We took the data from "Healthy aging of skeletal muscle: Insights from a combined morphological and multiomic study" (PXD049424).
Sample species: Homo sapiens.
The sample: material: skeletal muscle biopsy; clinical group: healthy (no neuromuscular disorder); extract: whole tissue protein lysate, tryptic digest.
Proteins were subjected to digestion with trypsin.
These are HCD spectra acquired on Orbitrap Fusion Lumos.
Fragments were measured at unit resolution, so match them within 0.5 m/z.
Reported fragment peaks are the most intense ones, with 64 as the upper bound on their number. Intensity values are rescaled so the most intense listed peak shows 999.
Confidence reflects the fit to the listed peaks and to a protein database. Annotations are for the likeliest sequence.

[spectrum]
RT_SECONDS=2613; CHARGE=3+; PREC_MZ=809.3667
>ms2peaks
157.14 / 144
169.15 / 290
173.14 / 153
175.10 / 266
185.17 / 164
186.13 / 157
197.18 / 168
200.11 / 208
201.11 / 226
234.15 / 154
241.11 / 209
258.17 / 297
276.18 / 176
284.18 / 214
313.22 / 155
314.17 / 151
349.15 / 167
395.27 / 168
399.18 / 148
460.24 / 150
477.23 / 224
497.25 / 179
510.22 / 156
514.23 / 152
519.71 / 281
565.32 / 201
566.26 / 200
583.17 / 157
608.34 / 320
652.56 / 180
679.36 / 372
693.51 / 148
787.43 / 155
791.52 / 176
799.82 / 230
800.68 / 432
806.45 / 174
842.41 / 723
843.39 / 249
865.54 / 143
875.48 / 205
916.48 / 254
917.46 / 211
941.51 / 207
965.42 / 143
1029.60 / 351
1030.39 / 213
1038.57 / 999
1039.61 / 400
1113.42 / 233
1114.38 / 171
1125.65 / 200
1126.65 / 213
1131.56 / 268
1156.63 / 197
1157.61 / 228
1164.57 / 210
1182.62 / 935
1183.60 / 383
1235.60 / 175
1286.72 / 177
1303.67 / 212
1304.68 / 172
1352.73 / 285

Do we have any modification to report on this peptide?
Modifications to report: none.

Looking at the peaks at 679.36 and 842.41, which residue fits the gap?
The distance between the peaks is 163.05, which fits the residue mass of tyrosine (Y), 163.06.

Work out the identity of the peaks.
mz,ion
234.15,y2+ +SK
349.15,y3+ +D
477.23,y4+ +Q
608.34,y5+ +M
679.36,y6+ +A
842.41,y7+ +Y
941.51,y8+ +V
1038.57,y9+ +P
1125.65,y10+ +S
1182.62,y11+ +G
1352.73,y13+ +GI
875.48,b9+
1131.56,b12+ +AQG
460.24,y4-NH3+
1164.57,y11-H2O+
241.11,b2-H2O+
399.18,b4-H2O+
514.23,b5-H2O+
865.54,b18-H2O++
843.39,y7+ M+1
1183.60,y11+ M+1

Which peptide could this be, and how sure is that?
EEGTDSAGQAQGIGSPVYAMQDSK
Probability correct: 0.99
Also possible: none close

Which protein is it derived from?
Xin actin-binding repeat-containing protein 1 (XIRP1, Q702N8), residues 467 to 490.